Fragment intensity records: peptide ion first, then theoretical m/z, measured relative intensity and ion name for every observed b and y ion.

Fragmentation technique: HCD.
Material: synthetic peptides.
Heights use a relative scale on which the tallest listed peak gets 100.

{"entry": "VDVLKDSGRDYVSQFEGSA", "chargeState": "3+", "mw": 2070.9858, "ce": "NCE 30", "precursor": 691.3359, "mass": [177.09, 215.10, 234.11, 314.17, 363.15, 427.26, 510.22, 543.28, 624.81, 670.38, 674.35, 717.86, 781.89, 855.43, 919.95, 948.46, 991.98, 1248.62, 1347.69, 1434.72], "relInt": [57, 23, 29, 61, 13, 13, 6, 3, 13, 8, 37, 25, 100, 48, 36, 29, 4, 4, 9, 5], "ion": ["y2", "b2", "y3", "b3", "y4", "b4", "y5", "b10++", "b11++", "b6", "b12++", "b13++", "b14++", "b15++", "b16++", "b17++", "b18++", "b11", "b12", "b13"]}

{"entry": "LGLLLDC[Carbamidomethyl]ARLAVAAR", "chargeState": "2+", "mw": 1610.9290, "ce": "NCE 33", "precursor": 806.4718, "mass": [171.11, 175.12, 246.16, 284.20, 317.19, 397.28, 414.26, 416.26, 487.30, 494.28, 506.78, 510.36, 551.79, 563.33, 598.84, 600.38, 608.33, 625.39, 648.38, 664.88, 721.42, 749.93, 987.55, 1012.56, 1102.58, 1196.68, 1215.66, 1295.75, 1366.79, 1437.82], "relInt": [5, 40, 4, 31, 7, 11, 2, 4, 5, 100, 1, 3, 6, 2, 3, 6, 5, 2, 3, 4, 4, 2, 2, 5, 2, 6, 2, 6, 2, 12], "ion": ["b2", "y1", "y2", "b3", "y3", "b4", "y8++", "y4", "y5", "y9++", "b9++", "b5", "y10++", "b10++", "b11++", "y6", "y11++", "b6", "b12++", "y12++", "y13++", "y14++", "y9", "b9", "y10", "b11", "y11", "b12", "b13", "b14"]}

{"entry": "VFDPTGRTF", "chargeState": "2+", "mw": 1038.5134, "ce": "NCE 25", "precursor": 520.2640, "mass": [166.09, 247.14, 339.68, 362.17, 397.20, 470.73, 480.26, 581.30, 678.36, 793.38, 940.45], "relInt": [1, 32, 33, 35, 17, 3, 4, 7, 100, 85, 12], "ion": ["y1", "b2", "y6++", "b3", "y7++", "y8++", "y4", "y5", "y6", "y7", "y8"]}

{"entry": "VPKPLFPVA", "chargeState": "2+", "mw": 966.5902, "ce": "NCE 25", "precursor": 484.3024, "mass": [189.12, 197.13, 286.18, 325.22, 341.72, 390.24, 422.28, 433.24, 434.77, 439.78, 535.36, 643.38, 682.43, 771.48, 779.48, 868.53, 878.55], "relInt": [2, 16, 39, 3, 3, 100, 2, 4, 72, 48, 4, 7, 62, 13, 10, 24, 6], "ion": ["y2", "b2", "y3", "b3", "b6++", "b7++", "b4", "y4", "y8++", "b8++", "b5", "y6", "b6", "y7", "b7", "y8", "b8"]}